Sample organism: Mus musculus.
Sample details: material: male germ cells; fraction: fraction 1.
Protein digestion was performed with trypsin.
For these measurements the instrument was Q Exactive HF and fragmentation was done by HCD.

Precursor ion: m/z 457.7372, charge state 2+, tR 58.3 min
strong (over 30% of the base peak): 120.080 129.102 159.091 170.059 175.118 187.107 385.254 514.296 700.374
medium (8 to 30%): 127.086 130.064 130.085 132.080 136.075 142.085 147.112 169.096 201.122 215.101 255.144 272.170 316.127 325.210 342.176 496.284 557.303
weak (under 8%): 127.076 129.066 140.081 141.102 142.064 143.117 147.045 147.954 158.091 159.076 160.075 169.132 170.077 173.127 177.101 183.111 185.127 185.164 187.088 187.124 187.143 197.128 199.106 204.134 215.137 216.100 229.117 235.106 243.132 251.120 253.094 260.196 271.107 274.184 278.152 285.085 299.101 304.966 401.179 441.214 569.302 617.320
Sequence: DVWEIPR
Estimated probability: 99%
PTMs: none | Formula: C42H63N11O12 | Matched intensity: 56% | Cleavages seen: 5 of 6 | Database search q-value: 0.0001 | Source protein: Tyrosine-protein kinase Fyn (Fyn, P39688) | Residues: 262-268 | Order not shown by the fragments: D1-V2
Fragment ions: 175.118 y1, 272.170 y2, 385.254 y3, 514.296 y4, 700.374 y5, 215.101 b2, 401.179 b3, 158.091 y1-NH3, 255.144 y2-NH3, 496.284 y4-H2O, 342.176 y5-NH3^2, 187.107 a2, 215.137 int EI-CO, 243.132 int EI, 316.127 int WE, 159.091 immonium W